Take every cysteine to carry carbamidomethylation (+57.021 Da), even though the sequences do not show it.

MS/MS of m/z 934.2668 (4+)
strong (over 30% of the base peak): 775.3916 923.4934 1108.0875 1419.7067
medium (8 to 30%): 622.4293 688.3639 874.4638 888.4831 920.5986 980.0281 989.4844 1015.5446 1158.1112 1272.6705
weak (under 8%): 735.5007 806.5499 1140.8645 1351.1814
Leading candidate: LGKPIILAGGLSADNVGQAIAQVKPYAVDVSGGVEQAK [strong]
Modified residues: none
Chemical formula: C166H277N45O52
Calculated mass: 3733.0414 Da
Mass error: -0.9 ppm
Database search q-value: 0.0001
Observed mass: 3733.038 Da
Order not shown by the fragments: L1-I6, S12-V16, G17-Q18, A21-K24, P25-V28, G32-K38
Explained peaks: y22^2+ 1108.0875, y14 1419.7067, y8 775.3916, y18^2+ 923.4934, y7 688.3639, y19^2+ 980.0281, y20^2+ 1015.5446, y10 989.4844, b6 622.4293, y9 874.4638, b10 920.5986, y27^2+ 1351.1814, b8 806.5499, b7 735.5007

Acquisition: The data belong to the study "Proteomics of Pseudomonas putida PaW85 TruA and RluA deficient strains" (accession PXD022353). Source species: Pseudomonas putida KT2440. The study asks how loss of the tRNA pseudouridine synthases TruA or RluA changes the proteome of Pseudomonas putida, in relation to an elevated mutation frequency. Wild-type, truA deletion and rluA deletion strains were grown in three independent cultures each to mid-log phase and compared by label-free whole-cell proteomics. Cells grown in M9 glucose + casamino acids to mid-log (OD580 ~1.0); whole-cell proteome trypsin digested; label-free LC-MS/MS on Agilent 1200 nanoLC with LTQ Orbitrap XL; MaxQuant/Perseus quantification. Sample conditions: strain: PaW85 (KT2440 isogenic); material: whole cells; genotype: truA deletion; medium: M9 glucose + casamino acids; time: mid-log phase. For digestion, trypsin was used. What were the spectra measured on? LTQ Orbitrap XL.